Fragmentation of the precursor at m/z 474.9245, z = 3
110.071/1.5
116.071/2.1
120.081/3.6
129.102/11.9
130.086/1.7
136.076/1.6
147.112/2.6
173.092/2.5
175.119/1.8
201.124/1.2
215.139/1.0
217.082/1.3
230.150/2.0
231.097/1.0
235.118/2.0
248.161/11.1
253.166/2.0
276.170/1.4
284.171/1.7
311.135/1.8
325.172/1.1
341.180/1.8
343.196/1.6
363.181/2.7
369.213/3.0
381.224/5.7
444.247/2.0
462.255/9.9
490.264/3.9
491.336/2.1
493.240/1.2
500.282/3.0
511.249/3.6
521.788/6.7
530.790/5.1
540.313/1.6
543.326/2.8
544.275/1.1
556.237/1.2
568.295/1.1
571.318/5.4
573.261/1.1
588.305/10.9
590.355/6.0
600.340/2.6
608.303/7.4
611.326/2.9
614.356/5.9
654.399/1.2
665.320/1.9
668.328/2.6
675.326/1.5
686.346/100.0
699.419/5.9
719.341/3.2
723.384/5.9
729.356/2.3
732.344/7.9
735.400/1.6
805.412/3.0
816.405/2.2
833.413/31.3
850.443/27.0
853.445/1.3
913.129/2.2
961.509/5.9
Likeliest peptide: IRETADFKVDTK, confident, 99%
Mods: none
Molecular formula: C62H103N17O21
Theoretical neutral mass: 1421.7514 Da
Mass error: +0.2 ppm
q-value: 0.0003
Protein: Filamin-B (Flnb, Q80X90)
Position in protein: 469-480
Neutral mass: 1421.752 Da
Explained peaks: y2-NH3++ at 116.071; immonium F at 120.081; y1-H2O+ at 129.102; y1-NH3+ at 130.086; y1+ at 147.112; y3-H2O++ at 173.092; int DT at 217.082; y2-H2O+ at 230.150; int ET at 231.097; y2+ at 248.161; b2-NH3+ at 253.166; int FK at 276.170; int KVD at 343.196; y6++ at 369.213; b3-H2O+ at 381.224; y4-H2O+ at 444.247; y4+ at 462.255; int DFKV at 490.264; b4+ at 500.282; b9-H2O++ at 521.788; b9++ at 530.790; a5+ at 543.326; b5+ at 571.318; b10++ at 588.305; y5+ at 590.355; b6+ at 686.346; b7+ at 833.413; b8+ at 961.509

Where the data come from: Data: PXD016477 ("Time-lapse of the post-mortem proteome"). This sample is of Mus musculus origin. This study follows the proteome of the mouse mandible (dentary) through post-mortem time to see which cellular pathways persist or change after death. Dentaries from adult male mice kept at 21 °C after death were collected at 1, 3, 6, 24, 96, 168 and 720 h post-mortem, with three or four dentaries per time point, and compared by label-free spectral counting. Sample conditions: strain: CBB6F1; material: mandible (dentary); genotype: wild type; treatment: post-mortem at 21 °C; time: 24 h post-mortem. Peptides were generated by digestion with trypsin. The mass spectrometer was Q Exactive.